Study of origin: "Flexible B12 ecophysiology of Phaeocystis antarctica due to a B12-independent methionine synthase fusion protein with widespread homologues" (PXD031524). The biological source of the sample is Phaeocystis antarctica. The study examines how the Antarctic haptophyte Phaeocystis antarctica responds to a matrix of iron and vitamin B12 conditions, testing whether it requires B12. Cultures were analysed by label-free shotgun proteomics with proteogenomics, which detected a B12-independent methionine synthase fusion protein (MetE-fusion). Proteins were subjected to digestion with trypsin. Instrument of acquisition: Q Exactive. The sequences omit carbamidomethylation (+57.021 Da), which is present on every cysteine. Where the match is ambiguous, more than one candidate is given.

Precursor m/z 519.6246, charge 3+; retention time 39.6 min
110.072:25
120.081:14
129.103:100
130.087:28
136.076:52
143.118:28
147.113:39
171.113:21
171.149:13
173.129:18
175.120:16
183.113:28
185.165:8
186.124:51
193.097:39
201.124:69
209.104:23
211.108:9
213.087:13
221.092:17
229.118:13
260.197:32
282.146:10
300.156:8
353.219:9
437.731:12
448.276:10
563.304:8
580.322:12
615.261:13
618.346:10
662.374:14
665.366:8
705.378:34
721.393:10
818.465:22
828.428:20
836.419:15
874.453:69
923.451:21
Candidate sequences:
- EVAVVGKPDVSTDLK | firm
Molecular formula: C68H117N17O24; Monoisotopic mass: 1555.8457 Da; Precursor error: +4.0 ppm; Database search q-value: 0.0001; Protein match: Malic enzyme (PANT1444_LOCUS12195, A0A7S0HS31); Residues: 449-463; Organism: Phaeocystis antarctica; Order taken from the database: E1-V2, V4-K7, P8-D9, S11-D13
What each peak is:
m/z 147.11: y1 +K
m/z 260.20: y2 +L
m/z 563.30: y5 +STD
m/z 662.37: y6 +V
m/z 874.45: y8 +PD
m/z 437.73: y8^2
m/z 229.12: b2 +EV
m/z 300.16: b3 +A
m/z 129.10: y1-18
m/z 130.09: y1-17
m/z 211.11: b2-18
m/z 282.15: b3-18
m/z 201.12: a2
m/z 615.26: internal PDVSTD